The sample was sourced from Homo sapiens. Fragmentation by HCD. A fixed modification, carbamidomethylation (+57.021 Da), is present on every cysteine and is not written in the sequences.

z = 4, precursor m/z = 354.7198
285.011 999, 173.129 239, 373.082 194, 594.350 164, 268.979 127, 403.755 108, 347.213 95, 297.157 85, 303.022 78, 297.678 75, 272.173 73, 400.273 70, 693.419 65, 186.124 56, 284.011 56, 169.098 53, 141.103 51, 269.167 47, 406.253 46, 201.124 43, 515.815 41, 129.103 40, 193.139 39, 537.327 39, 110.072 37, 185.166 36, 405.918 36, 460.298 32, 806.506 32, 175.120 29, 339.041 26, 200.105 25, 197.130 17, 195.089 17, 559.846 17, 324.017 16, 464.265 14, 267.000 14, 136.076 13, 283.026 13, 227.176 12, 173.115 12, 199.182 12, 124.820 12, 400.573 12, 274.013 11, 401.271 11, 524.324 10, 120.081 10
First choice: TVPAQILVGHKPR - very strong, 99%
Modified residues: none
Cleavages seen: 11 of 12
From protein: Protein tyrosine phosphatase domain-containing protein 1 (PTPDC1, A2A3K4)
Species: Homo sapiens
Annotation:
immonium H 110.072
a2 173.129
y1 175.120
b2 201.124
y4++ 269.167
y2 272.173
int. PAQ 297.157
y5++ 297.678
y6++ 347.213
y3 400.273
y7++ 403.755
y11+++ 405.918
y11+++ M+1 406.253
y8++ 460.298
y9-NH3++ 515.815
y9++ 524.324
y4 537.327
y10++ 559.846
y5 594.350
y6 693.419
y7 806.506